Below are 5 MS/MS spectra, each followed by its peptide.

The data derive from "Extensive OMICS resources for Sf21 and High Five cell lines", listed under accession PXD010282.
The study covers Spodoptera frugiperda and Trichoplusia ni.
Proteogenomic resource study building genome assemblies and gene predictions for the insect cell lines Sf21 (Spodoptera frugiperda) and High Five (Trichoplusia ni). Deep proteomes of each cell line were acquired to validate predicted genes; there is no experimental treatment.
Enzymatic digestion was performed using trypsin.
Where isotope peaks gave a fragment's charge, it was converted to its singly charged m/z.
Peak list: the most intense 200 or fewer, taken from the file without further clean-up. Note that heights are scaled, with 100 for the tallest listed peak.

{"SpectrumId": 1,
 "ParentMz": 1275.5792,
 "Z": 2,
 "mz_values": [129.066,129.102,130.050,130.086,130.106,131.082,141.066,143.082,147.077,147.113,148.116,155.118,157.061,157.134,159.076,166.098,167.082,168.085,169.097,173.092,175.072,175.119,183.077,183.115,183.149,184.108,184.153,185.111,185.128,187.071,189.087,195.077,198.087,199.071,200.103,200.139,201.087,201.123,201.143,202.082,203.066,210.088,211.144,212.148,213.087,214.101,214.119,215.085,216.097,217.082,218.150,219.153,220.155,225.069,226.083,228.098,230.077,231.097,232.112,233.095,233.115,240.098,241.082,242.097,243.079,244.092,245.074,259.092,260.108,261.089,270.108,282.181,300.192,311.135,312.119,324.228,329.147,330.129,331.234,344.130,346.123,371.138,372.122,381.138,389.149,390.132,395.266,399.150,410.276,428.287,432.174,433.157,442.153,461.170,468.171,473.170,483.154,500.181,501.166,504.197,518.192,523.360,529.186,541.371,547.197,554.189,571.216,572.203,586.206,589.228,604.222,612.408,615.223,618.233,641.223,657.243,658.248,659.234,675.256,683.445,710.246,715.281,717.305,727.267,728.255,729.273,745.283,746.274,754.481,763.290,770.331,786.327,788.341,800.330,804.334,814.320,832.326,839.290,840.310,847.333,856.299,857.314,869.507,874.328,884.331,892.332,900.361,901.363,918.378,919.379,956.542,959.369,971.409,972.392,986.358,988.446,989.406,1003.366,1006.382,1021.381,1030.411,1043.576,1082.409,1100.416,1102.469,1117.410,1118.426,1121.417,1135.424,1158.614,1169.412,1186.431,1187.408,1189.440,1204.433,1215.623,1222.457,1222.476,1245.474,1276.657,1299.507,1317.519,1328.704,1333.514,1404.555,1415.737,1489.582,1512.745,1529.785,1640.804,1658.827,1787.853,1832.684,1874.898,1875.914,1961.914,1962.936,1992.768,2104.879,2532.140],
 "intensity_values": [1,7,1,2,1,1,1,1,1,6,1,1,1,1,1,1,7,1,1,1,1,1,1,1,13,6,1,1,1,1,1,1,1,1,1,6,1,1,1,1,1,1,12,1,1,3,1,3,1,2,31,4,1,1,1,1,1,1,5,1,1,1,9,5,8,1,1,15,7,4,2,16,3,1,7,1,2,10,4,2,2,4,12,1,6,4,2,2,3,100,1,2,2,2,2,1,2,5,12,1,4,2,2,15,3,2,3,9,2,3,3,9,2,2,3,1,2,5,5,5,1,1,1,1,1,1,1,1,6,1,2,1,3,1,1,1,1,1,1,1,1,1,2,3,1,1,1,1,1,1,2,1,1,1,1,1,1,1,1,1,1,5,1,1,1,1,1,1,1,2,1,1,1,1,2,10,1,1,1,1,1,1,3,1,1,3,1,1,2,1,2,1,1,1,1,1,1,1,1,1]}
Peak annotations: 147.11: y1 +K; 218.15: y2 +A; 331.23: y3 +I; 428.29: y4 +P; 541.37: y5 +L; 612.41: y6 +A; 683.45: y7 +A; 754.48: y8 +A; 869.51: y9 +D; 956.54: y10 +S; 1043.58: y11 +S; 1215.62: y13 +GD; 1328.70: y14 +L; 1415.74: y15 +S; 1529.79: y16 +N; 1658.83: y17 +E; 1787.85: y18 +E; 1874.90: y19 +S; 1961.91: y20 +S; 260.11: b2 +QM; 389.15: b3 +E; 518.19: b4 +E; 589.23: b5 +A; 763.29: b7 +SS; 892.33: b8 +E; 1021.38: b9 +E; 1135.42: b10 +N; 1222.46: b11 +S; 129.10: y1-H2O; 130.09: y1-NH3; 200.14: y2-H2O; 201.12: y2-NH3; 410.28: y4-H2O; 1512.75: y16-NH3; 1640.80: y17-H2O; 242.10: b2-H2O; 243.08: b2-NH3; 371.14: b3-H2O; 372.12: b3-NH3; 500.18: b4-H2O; 501.17: b4-NH3; 571.22: b5-H2O; 572.20: b5-NH3; 658.25: b6-H2O; 659.23: b6-NH3; 745.28: b7-H2O; 874.33: b8-H2O; 1003.37: b9-H2O; 1117.41: b10-H2O; 1204.43: b11-H2O; 1317.52: b12-H2O; 1489.58: b14-H2O; 1992.77: b20-NH3; 2104.88: b21-H2O; 232.11: a2; 131.08: int. AS-CO; 141.07: int. AS-H2O; 143.08: int. AA; 147.08: int. SS-CO; 157.06: int. SS-H2O; 157.13: int. AL-CO; 159.08: int. AS; 173.09: int. EA-CO; 175.07: int. SS; 183.08: int. EA-H2O; 183.15: int. LP-CO; 185.13: int. AL; 187.07: int. DA; 189.09: int. SE-CO; 199.07: int. SE-H2O; 201.09: int. EA; 202.08: int. NS; 203.07: int. DS; 211.14: int. LP; 214.12: int. AAA; 216.10: int. EN-CO; 217.08: int. SE; 226.08: int. EN-H2O; 231.10: int. EE-CO; 233.10: int. ME-CO; 241.08: int. EE-H2O; 244.09: int. EN; 259.09: int. EE; 261.09: int. ME; 282.18: int. ALP; 312.12: int. EEA-H2O; 324.23: int. LPI; 329.15: int. DAAA; 330.13: int. EEA; 346.12: int. SEE; 390.13: int. MEE; 395.27: int. ALPI; 433.16: int. SSEE; 461.17: int. MEEA; 130.11: y1-H2O isotope; 148.12: y1 isotope; 184.15: int. LP-CO isotope; 201.14: y2-H2O isotope; 212.15: int. LP isotope; 219.15: y2 isotope; 220.16: y2 2nd isotope; 233.12: a2 isotope; 1875.91: y19 isotope
Peptide call: QMEEASSEENSLGDSSDAAALPIAK
How sure: 99%
Other candidates: none

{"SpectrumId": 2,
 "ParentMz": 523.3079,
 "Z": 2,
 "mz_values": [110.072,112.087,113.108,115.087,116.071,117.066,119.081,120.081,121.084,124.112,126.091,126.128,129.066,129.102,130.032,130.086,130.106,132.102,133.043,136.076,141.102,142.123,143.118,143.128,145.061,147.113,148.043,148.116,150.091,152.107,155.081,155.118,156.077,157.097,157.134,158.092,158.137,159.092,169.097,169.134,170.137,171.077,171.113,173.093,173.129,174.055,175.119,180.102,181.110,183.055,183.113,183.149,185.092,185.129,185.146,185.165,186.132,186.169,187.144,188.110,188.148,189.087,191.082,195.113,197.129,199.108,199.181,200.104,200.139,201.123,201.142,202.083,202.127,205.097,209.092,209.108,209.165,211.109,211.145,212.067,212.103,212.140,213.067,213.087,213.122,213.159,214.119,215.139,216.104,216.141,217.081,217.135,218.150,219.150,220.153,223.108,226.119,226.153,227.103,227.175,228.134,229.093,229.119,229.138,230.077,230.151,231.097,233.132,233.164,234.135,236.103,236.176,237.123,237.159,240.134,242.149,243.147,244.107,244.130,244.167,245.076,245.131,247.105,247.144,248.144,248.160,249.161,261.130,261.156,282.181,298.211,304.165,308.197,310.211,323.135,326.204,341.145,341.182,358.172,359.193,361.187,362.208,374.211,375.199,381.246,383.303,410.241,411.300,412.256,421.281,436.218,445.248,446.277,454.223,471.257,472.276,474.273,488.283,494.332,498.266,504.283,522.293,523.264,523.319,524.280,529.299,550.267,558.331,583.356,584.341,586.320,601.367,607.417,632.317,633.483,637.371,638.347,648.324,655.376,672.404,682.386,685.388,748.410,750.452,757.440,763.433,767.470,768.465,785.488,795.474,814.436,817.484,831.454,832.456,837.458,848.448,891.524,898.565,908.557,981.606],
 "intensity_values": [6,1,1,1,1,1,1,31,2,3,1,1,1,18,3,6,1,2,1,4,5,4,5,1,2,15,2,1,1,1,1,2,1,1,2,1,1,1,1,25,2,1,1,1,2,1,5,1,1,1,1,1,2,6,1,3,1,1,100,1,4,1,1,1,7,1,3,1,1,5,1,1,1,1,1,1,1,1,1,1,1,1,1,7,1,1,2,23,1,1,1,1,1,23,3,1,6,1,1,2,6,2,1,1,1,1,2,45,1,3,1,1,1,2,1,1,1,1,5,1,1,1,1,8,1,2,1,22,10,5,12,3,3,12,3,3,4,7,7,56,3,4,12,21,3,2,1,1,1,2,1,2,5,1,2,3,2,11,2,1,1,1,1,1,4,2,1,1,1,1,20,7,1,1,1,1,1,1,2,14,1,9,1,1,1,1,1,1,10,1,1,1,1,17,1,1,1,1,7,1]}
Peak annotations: 147.11: y1 +K; 261.16: y2 +N; 375.20: y3 +N; 488.28: y4 +I; 601.37: y5 +L; 672.40: y6 +A; 785.49: y7 +L; 898.57: y8 +L; 261.13: b2 +M[Oxidation]L; 374.21: b3 +L; 445.25: b4 +A; 558.33: b5 +L; 129.10: y1-H2O; 130.09: y1-NH3; 243.15: y2-H2O; 244.13: y2-NH3; 358.17: y3-NH3; 471.26: y4-NH3; 584.34: y5-NH3; 655.38: y6-NH3; 768.47: y7-NH3; 197.13: b2-CH4SO; 310.21: b3-CH4SO; 494.33: b5-CH4SO; 607.42: b6-CH4SO; 233.13: a2; 298.21: int. LLA; 412.26: int. ALIN; 130.11: y1-H2O isotope; 148.12: y1 isotope; 234.14: a2 isotope; 245.13: y2-NH3 isotope
Peptide call: M[Oxidation]LLALINNK
How sure: 99%
Other candidates: none

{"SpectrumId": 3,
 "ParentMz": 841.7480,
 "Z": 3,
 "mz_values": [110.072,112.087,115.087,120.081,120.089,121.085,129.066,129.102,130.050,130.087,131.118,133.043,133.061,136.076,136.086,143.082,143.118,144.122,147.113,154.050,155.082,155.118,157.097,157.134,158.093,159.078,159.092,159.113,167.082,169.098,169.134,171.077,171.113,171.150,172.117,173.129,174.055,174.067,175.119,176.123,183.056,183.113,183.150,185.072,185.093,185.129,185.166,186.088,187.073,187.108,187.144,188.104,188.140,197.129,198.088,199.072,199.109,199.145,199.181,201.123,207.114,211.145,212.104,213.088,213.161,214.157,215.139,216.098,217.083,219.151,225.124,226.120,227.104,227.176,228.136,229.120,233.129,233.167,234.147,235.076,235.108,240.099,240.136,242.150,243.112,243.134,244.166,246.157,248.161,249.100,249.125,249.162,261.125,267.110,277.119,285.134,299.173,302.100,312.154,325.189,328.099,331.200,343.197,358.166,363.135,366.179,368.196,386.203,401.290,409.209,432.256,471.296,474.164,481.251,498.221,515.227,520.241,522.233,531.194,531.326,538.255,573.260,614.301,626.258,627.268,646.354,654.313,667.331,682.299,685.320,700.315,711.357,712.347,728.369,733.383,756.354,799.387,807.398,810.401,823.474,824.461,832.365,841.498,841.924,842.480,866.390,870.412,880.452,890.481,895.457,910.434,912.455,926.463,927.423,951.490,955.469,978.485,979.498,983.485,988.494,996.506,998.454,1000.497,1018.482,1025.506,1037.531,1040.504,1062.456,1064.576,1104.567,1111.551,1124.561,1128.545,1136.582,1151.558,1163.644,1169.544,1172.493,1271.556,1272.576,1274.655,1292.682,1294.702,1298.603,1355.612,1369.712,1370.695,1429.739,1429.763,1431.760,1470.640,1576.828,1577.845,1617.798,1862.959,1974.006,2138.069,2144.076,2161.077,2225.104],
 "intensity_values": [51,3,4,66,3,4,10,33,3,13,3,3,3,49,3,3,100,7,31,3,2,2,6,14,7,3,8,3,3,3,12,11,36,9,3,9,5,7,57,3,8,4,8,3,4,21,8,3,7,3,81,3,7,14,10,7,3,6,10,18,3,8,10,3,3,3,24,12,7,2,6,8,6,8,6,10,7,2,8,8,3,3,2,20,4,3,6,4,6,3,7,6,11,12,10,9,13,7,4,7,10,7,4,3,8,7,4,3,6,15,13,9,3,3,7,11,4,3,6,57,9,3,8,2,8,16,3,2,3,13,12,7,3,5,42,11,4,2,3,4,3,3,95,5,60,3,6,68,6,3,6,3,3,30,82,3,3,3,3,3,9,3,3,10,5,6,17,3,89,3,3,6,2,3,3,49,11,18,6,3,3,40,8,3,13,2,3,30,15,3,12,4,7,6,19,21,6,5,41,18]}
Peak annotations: 175.12: y1 +R; 432.26: y4 +ASV; 531.33: y5 +V; 646.35: y6 +D; 733.38: y7 +S; 880.45: y8 +F; 951.49: y9 +A; 1064.58: y10 +L; 1163.64: y11 +V; 1292.68: y12 +E; 1429.74: y13 +H; 1576.83: y14 +F; 1862.96: y17 +GQT; 171.11: b2 +GL; 299.17: b3 +Q; 386.20: b4 +S; 158.09: y1-NH3; 2161.08: y20-CH4SO; 368.20: b4-H2O; 515.23: b5-H2O; 700.32: b7-H2O; 143.12: a2; 157.13: int. LA-CO; 159.08: int. AS; 159.11: int. SV-CO; 169.10: int. SV-H2O; 185.13: int. LA; 185.17: int. VL-CO; 186.09: int. QG; 187.11: int. SV; 188.10: int. QS-CO; 198.09: int. QS-H2O; 201.12: int. EV-CO; 207.11: int. FS-CO; 213.16: int. VL; 214.16: int. LQ-CO; 216.10: int. QS; 229.12: int. EV; 235.08: int. SM[Oxidation]; 235.11: int. FS; 242.15: int. LQ; 249.10: int. HE-H2O; 249.13: int. TF; 267.11: int. HE; 285.13: int. FH; 363.14: int. QSM[Oxidation]; 366.18: int. HEV; 110.07: Imm-H; 112.09: Imm-R-NH3; 120.08: Imm-F; 121.09: Imm-F isotope; 144.12: a2 isotope; 172.12: b2 isotope; 176.12: y1 isotope; 1577.85: y14 isotope
Peptide call: GLQSM[Oxidation]QGQTFHEVLAFSDVASVR
How sure: 99%
Other candidates: none

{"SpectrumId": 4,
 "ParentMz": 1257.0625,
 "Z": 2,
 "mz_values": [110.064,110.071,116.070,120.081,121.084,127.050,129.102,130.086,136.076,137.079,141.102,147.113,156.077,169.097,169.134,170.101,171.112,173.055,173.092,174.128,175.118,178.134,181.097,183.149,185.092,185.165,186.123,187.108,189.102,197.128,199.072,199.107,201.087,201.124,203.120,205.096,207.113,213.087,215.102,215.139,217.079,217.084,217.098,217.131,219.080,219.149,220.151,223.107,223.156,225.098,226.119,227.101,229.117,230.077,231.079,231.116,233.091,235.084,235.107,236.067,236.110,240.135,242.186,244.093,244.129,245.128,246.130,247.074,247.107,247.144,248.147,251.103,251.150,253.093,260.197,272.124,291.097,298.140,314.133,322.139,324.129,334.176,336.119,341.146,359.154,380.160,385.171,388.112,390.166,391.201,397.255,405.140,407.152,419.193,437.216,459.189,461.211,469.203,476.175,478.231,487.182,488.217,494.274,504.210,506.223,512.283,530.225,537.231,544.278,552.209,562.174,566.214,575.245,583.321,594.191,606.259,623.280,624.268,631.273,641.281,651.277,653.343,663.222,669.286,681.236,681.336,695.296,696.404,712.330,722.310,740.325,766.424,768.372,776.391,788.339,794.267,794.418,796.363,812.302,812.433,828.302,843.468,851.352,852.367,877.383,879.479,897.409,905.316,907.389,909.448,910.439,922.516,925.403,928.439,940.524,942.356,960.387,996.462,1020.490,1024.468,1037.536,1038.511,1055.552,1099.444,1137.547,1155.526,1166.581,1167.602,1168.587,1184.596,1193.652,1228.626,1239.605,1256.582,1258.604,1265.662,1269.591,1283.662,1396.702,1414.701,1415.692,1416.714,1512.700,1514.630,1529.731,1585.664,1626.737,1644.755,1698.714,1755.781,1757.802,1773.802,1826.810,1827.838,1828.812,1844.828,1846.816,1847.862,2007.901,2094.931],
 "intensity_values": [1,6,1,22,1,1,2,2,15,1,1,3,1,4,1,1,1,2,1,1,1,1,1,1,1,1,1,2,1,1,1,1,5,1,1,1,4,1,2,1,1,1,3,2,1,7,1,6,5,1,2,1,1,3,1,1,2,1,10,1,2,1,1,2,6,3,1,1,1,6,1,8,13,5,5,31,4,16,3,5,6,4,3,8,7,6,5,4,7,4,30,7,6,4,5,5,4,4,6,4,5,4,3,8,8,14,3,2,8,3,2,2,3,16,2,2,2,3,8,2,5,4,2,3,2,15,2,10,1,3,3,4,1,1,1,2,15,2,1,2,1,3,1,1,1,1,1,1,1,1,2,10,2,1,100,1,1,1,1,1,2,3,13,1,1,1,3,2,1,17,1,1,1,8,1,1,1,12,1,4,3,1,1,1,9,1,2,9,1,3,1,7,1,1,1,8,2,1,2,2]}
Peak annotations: 147.11: y1 +K; 260.20: y2 +L; 397.26: y3 +H; 512.28: y4 +D; 583.32: y5 +A; 696.40: y6 +L; 843.47: y7 +F; 940.52: y8 +P; 1055.55: y9 +D; 1184.60: y10 +E; 1283.66: y11 +V; 1414.70: y12 +M; 1529.73: y13 +D; 1644.76: y14 +D; 1773.80: y15 +E; 1844.83: y16 +A; 2007.90: y17 +Y; 2094.93: y18 +S; 173.06: b2 +GD; 272.12: b3 +V; 419.19: b4 +F; 506.22: b5 +S; 669.29: b6 +Y; 740.33: b7 +A; 129.10: y1-H2O; 130.09: y1-NH3; 242.19: y2-H2O; 494.27: y4-H2O; 922.52: y8-H2O; 1037.54: y9-H2O; 1166.58: y10-H2O; 1265.66: y11-H2O; 1396.70: y12-H2O; 1512.70: y13-NH3; 1626.74: y14-H2O; 1755.78: y15-H2O; 1826.81: y16-H2O; 488.22: b5-H2O; 651.28: b6-H2O; 722.31: b7-H2O; 851.35: b8-H2O; 244.13: a3; 391.20: a4; 478.23: a5; 712.33: a7; 173.09: int. AE-CO; 185.09: int. DP-CO; 187.11: int. DV-CO; 201.09: int. AE; 201.12: int. VE-CO; 203.12: int. MV-CO; 207.11: int. FS-CO; 213.09: int. DP; 215.10: int. DV; 217.10: int. FS-H2O; 217.13: int. PF-CO; 219.08: int. DM-CO; 219.15: int. VF-CO; 223.11: int. SY-CO; 223.16: int. HL-CO; 225.10: int. DH-CO; 229.12: int. VE; 231.12: int. MV; 233.09: int. SY-H2O; 235.11: int. FS; 245.13: int. PF; 247.07: int. DM; 247.14: int. VF; 251.10: int. SY; 251.15: int. HL; 253.09: int. DH; 322.14: int. SYA; 324.13: int. ADH; 334.18: int. VFS; 437.22: int. LADH; 544.28: int. PFLAD; 681.34: int. PFLADH; 110.07: Imm-H; 120.08: Imm-F; 136.08: Imm-Y; 121.08: Imm-F isotope; 137.08: Imm-Y isotope; 220.15: int. VF-CO isotope; 236.11: int. FS isotope; 246.13: int. PF isotope; 248.15: int. VF isotope
Peptide call: GDVFSYAEDDMVEDPFLADHLK
How sure: 99%
Other candidates: none

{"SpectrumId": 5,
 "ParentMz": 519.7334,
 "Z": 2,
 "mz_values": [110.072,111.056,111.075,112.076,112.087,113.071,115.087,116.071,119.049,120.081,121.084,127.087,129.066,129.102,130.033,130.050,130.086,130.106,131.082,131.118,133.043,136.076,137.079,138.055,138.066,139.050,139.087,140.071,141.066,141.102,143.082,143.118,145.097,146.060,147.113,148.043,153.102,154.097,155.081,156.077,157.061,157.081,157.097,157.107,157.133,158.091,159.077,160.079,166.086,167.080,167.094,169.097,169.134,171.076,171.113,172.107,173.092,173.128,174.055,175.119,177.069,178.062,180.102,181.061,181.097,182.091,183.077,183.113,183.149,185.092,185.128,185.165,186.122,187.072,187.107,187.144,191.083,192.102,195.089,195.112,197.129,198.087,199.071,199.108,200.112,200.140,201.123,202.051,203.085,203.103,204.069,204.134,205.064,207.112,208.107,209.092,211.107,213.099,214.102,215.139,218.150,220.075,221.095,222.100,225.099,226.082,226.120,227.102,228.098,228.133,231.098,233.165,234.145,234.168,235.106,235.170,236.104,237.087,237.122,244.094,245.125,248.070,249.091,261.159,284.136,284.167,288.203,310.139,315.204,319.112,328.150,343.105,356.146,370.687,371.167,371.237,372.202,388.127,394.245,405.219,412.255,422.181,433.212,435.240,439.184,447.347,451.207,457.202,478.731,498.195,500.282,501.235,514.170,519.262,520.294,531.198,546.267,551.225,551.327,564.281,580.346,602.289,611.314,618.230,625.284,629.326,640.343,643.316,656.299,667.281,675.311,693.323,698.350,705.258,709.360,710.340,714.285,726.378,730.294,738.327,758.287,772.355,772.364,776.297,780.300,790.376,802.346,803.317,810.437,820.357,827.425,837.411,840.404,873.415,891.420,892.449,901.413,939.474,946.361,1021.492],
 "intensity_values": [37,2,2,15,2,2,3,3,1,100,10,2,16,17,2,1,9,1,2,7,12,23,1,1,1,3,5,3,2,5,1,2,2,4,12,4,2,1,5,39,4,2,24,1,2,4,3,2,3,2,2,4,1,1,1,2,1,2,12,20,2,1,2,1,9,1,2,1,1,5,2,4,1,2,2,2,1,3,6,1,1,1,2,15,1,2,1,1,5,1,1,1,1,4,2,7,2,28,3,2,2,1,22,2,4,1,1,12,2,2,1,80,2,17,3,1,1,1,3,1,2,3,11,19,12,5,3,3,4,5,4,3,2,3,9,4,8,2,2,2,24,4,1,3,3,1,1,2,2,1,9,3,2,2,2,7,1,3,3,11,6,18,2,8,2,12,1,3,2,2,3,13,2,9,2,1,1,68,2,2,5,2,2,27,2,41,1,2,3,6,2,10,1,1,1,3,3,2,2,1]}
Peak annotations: 175.12: y1 +R; 288.20: y2 +L; 435.24: y3 +M[Oxidation]; 564.28: y4 +E; 693.32: y5 +E; 790.38: y6 +P; 891.42: y7 +T; 249.09: b2 +M[Oxidation]T; 157.11: y1-H2O; 158.09: y1-NH3; 371.24: y3-CH4SO; 500.28: y4-CH4SO; 546.27: y4-H2O; 629.33: y5-CH4SO; 675.31: y5-H2O; 726.38: y6-CH4SO; 772.36: y6-H2O; 827.43: y7-CH4SO; 873.42: y7-H2O; 185.09: b2-CH4SO; 221.10: a2; 112.09: Imm-R-NH3; 222.10: a2 isotope
Peptide call: M[Oxidation]TPEEM[Oxidation]LR
How sure: 90%
Other candidates: none